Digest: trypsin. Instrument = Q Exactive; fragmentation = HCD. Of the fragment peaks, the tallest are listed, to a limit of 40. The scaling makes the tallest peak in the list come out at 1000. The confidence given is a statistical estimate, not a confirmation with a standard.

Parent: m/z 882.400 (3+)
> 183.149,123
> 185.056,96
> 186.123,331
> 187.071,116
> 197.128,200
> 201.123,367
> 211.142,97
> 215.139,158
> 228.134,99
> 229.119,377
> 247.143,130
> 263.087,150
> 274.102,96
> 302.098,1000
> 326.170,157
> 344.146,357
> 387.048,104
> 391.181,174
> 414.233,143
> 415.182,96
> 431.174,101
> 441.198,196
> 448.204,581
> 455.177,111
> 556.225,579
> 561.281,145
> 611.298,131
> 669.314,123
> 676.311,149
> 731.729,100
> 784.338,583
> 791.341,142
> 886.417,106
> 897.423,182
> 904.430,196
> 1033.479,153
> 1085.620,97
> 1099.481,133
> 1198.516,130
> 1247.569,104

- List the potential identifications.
  DGELPVEDDIDLSDVELDDLGKDE
Confidence in the match: near certain, 99%
Other contenders: -

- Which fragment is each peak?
  183.149 internal LP-28
186.123 internal GK
187.071 internal GE
197.128 internal PV
201.123 internal LS
211.142 internal LP
229.119 internal VE
263.087 y(2)
274.102 a(3)
302.098 b(3)
326.170 internal PVE
344.146 internal VED
391.181 y(3)
414.233 internal DLGK
415.182 b(4)
431.174 y(4)-17
441.198 internal PVED
448.204 y(4)
556.225 internal PVEDD
561.281 y(5)
611.298 b(6)
676.311 y(6)
791.341 y(7)
886.417 y(8)-18
904.430 y(8)
1033.479 y(9)
1198.516 b(11)
1247.569 y(11)